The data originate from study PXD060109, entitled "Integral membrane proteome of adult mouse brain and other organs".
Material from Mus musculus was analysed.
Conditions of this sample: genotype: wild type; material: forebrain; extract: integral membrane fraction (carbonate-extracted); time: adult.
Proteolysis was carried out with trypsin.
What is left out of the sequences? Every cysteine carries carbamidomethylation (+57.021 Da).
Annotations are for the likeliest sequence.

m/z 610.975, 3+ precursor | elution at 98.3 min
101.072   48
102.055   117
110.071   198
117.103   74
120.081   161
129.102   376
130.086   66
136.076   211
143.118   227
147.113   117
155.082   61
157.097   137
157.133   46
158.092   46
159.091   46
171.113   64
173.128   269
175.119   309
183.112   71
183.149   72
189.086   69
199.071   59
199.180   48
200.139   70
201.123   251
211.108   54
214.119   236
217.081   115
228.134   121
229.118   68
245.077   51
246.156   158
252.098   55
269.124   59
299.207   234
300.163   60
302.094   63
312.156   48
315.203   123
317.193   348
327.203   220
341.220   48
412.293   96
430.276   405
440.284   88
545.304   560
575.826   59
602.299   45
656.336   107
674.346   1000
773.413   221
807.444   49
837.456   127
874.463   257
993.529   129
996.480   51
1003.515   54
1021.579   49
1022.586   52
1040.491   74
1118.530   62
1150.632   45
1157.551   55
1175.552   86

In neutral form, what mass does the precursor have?
That works out to 1829.903 Da: (m/z − 1.00728) × 3.

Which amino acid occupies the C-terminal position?
Arginine, symbol R.

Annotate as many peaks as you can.
y1 at 175.119; y2 at 246.156; y3 at 317.193; y4 at 430.276; y5 at 545.304; y6 at 674.346; y7 at 773.413; y8 at 874.463; y10 at 1118.530; y11 at 1175.552; b2 at 157.097; b3 at 214.119; b4 at 327.203; b5 at 440.284; y1-NH3 at 158.092; y3-NH3 at 300.163; y6-H2O at 656.336; b11-H2O at 1040.491; a2 at 129.102; a4 at 299.207; a5 at 412.293; int. GI-CO at 143.118; int. GI at 171.113; int. IS-CO at 173.128; int. IS-H2O at 183.112; int. SE-CO at 189.086; int. SE-H2O at 199.071; int. IS at 201.123; int. VE-H2O at 211.108; int. SE at 217.081; int. VE at 229.118; int. N(deam)E at 245.077; Imm-E at 102.055

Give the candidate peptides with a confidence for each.
1) GVGIISEGN(deam)ETVEDIAAR	98%

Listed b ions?
b2, b3, b4 and b5.